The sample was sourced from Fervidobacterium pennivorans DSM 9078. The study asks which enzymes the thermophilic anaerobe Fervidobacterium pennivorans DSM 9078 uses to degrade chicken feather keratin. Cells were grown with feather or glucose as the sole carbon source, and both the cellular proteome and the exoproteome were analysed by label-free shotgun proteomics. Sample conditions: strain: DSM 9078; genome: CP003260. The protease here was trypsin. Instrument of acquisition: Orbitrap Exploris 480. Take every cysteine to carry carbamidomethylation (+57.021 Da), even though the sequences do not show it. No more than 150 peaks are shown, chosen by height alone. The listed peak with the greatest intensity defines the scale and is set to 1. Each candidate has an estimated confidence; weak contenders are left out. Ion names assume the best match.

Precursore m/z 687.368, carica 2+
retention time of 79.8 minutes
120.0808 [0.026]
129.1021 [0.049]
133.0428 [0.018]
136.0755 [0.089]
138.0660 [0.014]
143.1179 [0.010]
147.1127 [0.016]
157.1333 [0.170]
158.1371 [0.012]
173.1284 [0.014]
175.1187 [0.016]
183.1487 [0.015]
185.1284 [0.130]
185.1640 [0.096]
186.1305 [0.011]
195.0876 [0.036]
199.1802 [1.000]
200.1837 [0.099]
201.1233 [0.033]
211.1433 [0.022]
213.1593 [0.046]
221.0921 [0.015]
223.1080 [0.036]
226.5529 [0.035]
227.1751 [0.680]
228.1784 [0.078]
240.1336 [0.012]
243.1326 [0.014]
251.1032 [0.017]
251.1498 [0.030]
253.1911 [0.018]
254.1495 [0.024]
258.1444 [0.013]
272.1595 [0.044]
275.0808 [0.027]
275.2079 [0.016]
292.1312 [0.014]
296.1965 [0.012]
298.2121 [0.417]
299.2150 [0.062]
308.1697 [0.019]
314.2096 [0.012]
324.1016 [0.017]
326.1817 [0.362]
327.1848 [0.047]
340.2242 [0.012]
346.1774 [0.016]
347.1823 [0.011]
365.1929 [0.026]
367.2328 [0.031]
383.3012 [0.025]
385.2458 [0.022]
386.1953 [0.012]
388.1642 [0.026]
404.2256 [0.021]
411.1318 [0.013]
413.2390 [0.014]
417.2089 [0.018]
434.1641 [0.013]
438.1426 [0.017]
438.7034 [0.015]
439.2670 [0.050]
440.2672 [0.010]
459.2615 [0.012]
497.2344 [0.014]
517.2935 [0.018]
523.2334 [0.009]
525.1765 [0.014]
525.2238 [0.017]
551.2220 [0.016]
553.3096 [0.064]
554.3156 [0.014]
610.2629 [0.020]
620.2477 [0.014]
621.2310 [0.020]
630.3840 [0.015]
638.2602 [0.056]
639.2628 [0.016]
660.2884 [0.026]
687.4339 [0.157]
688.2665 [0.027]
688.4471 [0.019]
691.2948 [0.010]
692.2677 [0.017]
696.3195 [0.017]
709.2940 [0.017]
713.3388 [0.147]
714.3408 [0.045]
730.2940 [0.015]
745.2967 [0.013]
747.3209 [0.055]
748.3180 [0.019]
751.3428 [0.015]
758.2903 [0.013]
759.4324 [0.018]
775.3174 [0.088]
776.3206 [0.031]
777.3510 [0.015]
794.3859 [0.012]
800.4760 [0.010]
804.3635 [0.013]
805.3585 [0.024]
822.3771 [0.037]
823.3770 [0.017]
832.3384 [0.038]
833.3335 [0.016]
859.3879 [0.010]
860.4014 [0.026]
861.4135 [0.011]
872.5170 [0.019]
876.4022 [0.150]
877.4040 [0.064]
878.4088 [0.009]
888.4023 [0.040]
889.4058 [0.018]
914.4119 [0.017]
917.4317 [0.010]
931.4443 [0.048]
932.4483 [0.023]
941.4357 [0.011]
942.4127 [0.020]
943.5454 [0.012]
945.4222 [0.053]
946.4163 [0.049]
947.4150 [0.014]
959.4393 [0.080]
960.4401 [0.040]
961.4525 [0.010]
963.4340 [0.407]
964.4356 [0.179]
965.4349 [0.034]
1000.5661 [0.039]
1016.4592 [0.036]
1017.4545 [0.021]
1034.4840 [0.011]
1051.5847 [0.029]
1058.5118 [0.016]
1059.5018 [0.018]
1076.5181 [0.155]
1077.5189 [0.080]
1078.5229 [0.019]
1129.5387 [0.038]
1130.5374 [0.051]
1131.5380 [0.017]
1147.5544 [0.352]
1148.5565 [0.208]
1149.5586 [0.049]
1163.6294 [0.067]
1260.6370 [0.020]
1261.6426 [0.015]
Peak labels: imm(C(cam)) 133.0428, imm(Y) 136.0755, internal IA-CO 157.1333, internal IA-CO iso1 158.1371, internal LS-CO 173.1284, internal IA 185.1284, internal IA iso1 186.1305, internal HG 195.0876, a2+ 199.1802, a2+ iso1 200.1837, internal LS 201.1233, internal SY-CO 223.1080, b2+ 227.1751, b2+ iso1 228.1784, internal SY 251.1032, internal LH 251.1498, internal ALS-H2O 254.1495, internal ALS 272.1595, internal CN 275.0808, b3+ 298.2121, b3+ iso1 299.2150, y3-H2O+ 308.1697, internal YC 324.1016, y3+ 326.1817, y3+ iso1 327.1848, internal NLH 365.1929, internal IALS 385.2458, internal CNL 388.1642, internal SYC 411.1318, internal YCN 438.1426, y7++ 438.7034, y4+ 439.2670, y4+ iso1 440.2672, internal SYCN 525.1765, internal CNLH 525.2238, y5+ 553.3096, y5+ iso1 554.3156, y6-NH3+ 696.3195, y6+ 713.3388, y6+ iso1 714.3408, y7+ 876.4022, y7+ iso1 877.4040, y7+ iso2 878.4088, y8-H2O+ 945.4222, y8+ 963.4340, y8+ iso1 964.4356, y8+ iso2 965.4349, y9-H2O+ 1058.5118, y9+ 1076.5181, y9+ iso1 1077.5189, y9+ iso2 1078.5229, y10-H2O+ 1129.5387, y10-NH3+ 1130.5374, y10-NH3+ iso1 1131.5380, y10+ 1147.5544, y10+ iso1 1148.5565, y10+ iso2 1149.5586, y11+ 1260.6370, y11+ iso1 1261.6426
Interpretation: LIALSYCNLHGL
Match confidence: very high, 99%
Alternative assignments: none close
Chemical formula: C62H100N16O17S
Calculated monoisotopic mass: 1372.7173 Da
Matched intensity: 72%
Bonds covered: 9 of 11
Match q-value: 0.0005
Source protein: Desulfoferrodoxin ferrous iron-binding domain protein (Ferpe_0521, H9UAW6)
Protein positions: 96-107
Organism: Fervidobacterium pennivorans
Termini: one end was not made by the enzyme
Stretches of unproven order: H10-L12